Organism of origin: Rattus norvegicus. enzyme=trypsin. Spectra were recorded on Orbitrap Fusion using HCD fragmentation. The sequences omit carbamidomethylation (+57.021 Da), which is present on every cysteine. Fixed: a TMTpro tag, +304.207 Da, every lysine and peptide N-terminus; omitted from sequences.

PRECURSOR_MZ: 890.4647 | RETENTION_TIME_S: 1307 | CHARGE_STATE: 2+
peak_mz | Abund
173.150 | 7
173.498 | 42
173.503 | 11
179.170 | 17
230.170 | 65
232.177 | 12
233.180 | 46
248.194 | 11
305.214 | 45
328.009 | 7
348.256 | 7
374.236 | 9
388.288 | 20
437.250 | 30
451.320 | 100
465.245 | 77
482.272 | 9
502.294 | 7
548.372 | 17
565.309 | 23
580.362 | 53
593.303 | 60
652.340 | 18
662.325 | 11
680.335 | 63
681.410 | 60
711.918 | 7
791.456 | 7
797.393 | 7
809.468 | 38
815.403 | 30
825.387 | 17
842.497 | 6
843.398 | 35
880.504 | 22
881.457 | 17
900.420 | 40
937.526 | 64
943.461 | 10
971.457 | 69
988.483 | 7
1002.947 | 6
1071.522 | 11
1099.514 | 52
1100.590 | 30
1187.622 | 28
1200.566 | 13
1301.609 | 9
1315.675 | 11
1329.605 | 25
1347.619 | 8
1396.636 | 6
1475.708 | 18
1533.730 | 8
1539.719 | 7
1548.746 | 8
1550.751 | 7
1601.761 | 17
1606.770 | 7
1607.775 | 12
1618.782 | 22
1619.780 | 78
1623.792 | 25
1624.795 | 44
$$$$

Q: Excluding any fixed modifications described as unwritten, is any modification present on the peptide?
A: No.

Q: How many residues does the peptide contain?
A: Residues: 10.

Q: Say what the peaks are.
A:
* 451.32 = y1 +K
* 580.36 = y2 +E
* 681.41 = y3 +T
* 809.47 = y4 +Q
* 880.50 = y5 +A
* 937.53 = y6 +G
* 1100.59 = y7 +Y
* 1187.62 = y8 +S
* 1315.68 = y9 +Q
* 465.25 = b1 +C
* 593.30 = b2 +Q
* 680.34 = b3 +S
* 843.40 = b4 +Y
* 900.42 = b5 +G
* 971.46 = b6 +A
* 1099.51 = b7 +Q
* 1200.57 = b8 +T
* 1329.61 = b9 +E
* 791.46 = y4-H2O
* 662.33 = b3-H2O
* 825.39 = b4-H2O
* 437.25 = a1
* 565.31 = a2
* 652.34 = a3
* 815.40 = a4
* 943.46 = a6
* 1071.52 = a7
* 1301.61 = a9
* 881.46 = p-H2O++
* 305.21 = tag ion

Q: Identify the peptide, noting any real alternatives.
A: CQSYGAQTEK - near certain, 99%

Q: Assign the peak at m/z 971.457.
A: You are looking at b6 at m/z 971.457, which corresponds to the first 6 residues (CQSYGA), charge 1+.

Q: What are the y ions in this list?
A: y1, y2, y3, y4, y5, y6, y7, y8 and y9.

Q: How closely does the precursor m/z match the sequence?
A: The m/z calculates to 890.4632, so the error is +1.7 ppm.

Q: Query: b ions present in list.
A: b1, b2, b3, b4, b5, b6, b7, b8 and b9.